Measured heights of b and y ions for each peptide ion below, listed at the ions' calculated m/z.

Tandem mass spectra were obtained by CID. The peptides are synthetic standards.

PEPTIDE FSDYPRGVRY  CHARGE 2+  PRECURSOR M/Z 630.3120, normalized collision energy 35
182.081 (1) y1
235.108 (1) b2
325.690 (1) y5++
338.182 (1) y2
350.135 (4) b3
374.217 (42) y6++
383.680 (1) b6++
412.190 (1) b7++
437.251 (1) y3
455.748 (100) y7++
494.272 (5) y4
513.198 (5) b4
513.262 (5) y8++
539.775 (18) b9++
556.778 (1) y9++
610.251 (1) b5
650.373 (1) y5
747.426 (1) y6
766.352 (2) b6
823.373 (1) b7
910.489 (1) y7
922.442 (2) b8
1025.516 (1) y8
1078.543 (1) b9

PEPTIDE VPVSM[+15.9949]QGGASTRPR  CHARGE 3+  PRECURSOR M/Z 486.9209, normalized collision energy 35
175.119 (1) y1
197.128 (12) b2
214.640 (1) y3++
265.164 (1) y4++
272.172 (1) y2
296.197 (4) b3
308.680 (1) y5++
344.198 (1) y6++
372.709 (1) y7++
383.229 (1) b4
401.220 (4) y8++
428.273 (2) y3
529.320 (1) y4
530.264 (2) b5
538.767 (11) y10++
582.283 (55) y11++
594.296 (1) b12++
616.353 (1) y5
631.817 (100) y12++
642.822 (1) b13++
658.323 (3) b6
680.344 (52) y13++
687.390 (1) y6
715.344 (1) b7
744.411 (1) y7
772.366 (1) b8
801.433 (1) y8
843.403 (1) b9
1031.483 (1) b11

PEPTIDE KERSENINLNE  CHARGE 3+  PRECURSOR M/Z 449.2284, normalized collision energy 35
148.060 (14) y1
251.143 (1) b4++
258.145 (1) b2
262.103 (6) y2
315.664 (1) b5++
372.685 (3) b6++
375.187 (2) y3
414.246 (1) b3
429.227 (12) b7++
486.249 (67) b8++
489.230 (1) y4
501.278 (1) b4
542.791 (85) b9++
544.770 (1) y9++
599.812 (100) b10++
602.314 (1) y5
609.291 (5) y10++
630.321 (1) b5
716.357 (1) y6
744.363 (1) b6
845.400 (1) y7
857.448 (1) b7
932.432 (1) y8
971.490 (1) b8
1088.533 (1) y9

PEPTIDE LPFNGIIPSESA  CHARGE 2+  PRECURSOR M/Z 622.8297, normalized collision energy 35
306.130 (1) y3
393.162 (1) y4
472.255 (2) b4
490.214 (100) y5
529.277 (3) b5
603.298 (20) y6
642.361 (25) b6
716.383 (1) y7
755.445 (90) b7
852.498 (2) b8
939.530 (2) b9
1068.572 (13) b10